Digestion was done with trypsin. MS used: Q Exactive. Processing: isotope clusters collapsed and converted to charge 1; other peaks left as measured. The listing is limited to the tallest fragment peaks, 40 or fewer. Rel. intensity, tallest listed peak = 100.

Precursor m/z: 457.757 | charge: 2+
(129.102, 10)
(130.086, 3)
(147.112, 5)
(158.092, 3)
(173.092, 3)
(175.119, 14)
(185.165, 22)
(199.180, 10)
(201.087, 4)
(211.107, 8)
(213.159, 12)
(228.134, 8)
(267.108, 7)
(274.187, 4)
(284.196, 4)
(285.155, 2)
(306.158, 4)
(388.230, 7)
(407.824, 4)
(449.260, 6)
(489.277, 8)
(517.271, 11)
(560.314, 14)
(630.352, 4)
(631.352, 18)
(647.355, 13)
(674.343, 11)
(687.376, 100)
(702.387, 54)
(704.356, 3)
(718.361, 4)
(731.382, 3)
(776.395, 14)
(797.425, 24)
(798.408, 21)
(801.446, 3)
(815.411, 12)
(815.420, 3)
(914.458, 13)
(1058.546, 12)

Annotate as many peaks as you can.
y1 at 175.119; y2 at 274.187; y3 at 388.230; y4 at 517.271; y5 at 630.352; y6 at 687.376; b2 at 228.134; b3 at 285.155; y1-NH3 at 158.092; y7-H2O at 797.425; y7-NH3 at 798.408; b2-NH3 at 211.107

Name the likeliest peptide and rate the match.
VQGLENVR (confidence 0.99)

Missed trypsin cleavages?
There are none.